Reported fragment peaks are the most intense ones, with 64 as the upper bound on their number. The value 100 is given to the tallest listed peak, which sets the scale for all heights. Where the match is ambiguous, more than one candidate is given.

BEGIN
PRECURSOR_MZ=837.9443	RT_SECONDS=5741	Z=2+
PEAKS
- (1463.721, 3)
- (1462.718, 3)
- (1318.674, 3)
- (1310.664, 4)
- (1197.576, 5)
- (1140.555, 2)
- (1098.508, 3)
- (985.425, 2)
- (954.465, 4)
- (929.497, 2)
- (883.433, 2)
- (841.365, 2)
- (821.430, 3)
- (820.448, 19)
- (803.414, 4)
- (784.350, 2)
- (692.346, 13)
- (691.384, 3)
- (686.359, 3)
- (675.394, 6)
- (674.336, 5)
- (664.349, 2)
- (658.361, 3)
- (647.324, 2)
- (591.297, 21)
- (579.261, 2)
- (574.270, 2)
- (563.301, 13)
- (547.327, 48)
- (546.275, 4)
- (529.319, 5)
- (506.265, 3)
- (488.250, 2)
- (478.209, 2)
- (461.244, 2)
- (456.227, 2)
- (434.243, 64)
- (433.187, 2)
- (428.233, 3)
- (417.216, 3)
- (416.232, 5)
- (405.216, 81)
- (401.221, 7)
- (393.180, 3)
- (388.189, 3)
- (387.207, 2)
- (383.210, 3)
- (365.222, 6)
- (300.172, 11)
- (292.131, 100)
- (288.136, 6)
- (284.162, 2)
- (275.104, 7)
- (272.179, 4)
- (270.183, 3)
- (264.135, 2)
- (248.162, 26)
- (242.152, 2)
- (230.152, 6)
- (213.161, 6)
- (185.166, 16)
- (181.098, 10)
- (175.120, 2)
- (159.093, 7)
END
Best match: VIGSPEHYAWGIKAF (prob. 0.90)
Theoretical neutral mass: 1673.8566 Da
Matched intensity: 11%
Bonds covered: 8 of 14
Order taken from the database: V1-I2, P5-Y8, K13-F15
Assigned peaks: 159.09 -> immonium W, 185.17 -> a2, 213.16 -> b2, 270.18 -> b3, 365.22 -> y3, 883.43 -> b8, 954.47 -> b9, 1140.56 -> b10, 1197.58 -> b11, 1310.66 -> b12, 1318.67 -> y11, 1462.72 -> y13, 1463.72 -> y13 iso1

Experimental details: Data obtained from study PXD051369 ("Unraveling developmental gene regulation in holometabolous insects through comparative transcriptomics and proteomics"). Sample from Bombyx mori. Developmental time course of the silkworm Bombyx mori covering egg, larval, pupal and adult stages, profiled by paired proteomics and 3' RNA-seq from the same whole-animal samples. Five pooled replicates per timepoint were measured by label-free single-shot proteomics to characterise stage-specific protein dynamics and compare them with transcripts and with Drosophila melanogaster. Sample details: material: whole animal; time: egg, freshly laid (white); stage: egg. Protease for the digest: trypsin. Acquisition details: instrument Orbitrap Exploris 480, fragmentation HCD.